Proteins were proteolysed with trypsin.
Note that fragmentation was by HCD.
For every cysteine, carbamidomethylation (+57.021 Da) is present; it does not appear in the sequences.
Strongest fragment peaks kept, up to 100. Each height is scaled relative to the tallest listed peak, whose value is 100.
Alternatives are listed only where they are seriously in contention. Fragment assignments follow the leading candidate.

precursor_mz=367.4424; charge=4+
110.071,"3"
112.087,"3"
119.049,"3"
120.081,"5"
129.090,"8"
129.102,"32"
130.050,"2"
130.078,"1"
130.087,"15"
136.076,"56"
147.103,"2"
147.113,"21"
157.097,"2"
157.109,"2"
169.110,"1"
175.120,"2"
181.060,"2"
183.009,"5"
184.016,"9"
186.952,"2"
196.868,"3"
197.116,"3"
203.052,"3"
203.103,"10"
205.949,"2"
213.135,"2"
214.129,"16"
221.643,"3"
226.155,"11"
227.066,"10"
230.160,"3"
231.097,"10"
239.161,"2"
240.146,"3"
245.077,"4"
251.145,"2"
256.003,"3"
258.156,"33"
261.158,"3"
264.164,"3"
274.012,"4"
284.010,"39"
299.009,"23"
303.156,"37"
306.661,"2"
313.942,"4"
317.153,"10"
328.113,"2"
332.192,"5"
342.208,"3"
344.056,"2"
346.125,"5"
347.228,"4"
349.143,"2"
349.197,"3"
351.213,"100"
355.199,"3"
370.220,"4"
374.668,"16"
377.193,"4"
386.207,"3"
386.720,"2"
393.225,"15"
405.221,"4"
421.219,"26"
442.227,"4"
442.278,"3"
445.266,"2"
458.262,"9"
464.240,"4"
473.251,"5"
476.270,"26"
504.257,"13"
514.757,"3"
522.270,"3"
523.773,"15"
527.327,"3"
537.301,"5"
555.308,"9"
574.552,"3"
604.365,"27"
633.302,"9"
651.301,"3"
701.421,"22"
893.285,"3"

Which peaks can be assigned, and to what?
147.113 [y1 +K], 347.228 [y3 +SI], 476.270 [y4 +E], 604.365 [y5 +K], 701.421 [y6 +P], 351.213 [y6++], 473.251 [y8++ +ED], 523.773 [y9++ +T], 303.156 [y10++++ +Y], 258.156 [b2 +RT], 421.219 [b3 +Y], 522.270 [b4 +T], 651.301 [b5 +E], 129.102 [y1-H2O], 130.087 [y1-NH3], 458.262 [y4-H2O], 342.208 [y6-H2O++], 464.240 [y8-H2O++], 514.757 [y9-H2O++], 240.146 [b2-H2O], 504.257 [b4-H2O], 633.302 [b5-H2O], 317.153 [b5-H2O++], 374.668 [b6-H2O++], 230.160 [a2], 393.225 [a3], 203.103 [int TE-CO], 226.155 [int PK], 227.066 [int ED-H2O], 231.097 [int TE], 245.077 [int ED], 328.113 [int TED-H2O], 346.125 [int TED], 355.199 [int PKE], 442.227 [int PKES], 112.087 [imm. R-NH3], 136.076 [imm. Y]

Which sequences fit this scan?
1. RTYTEDPKESIK 99%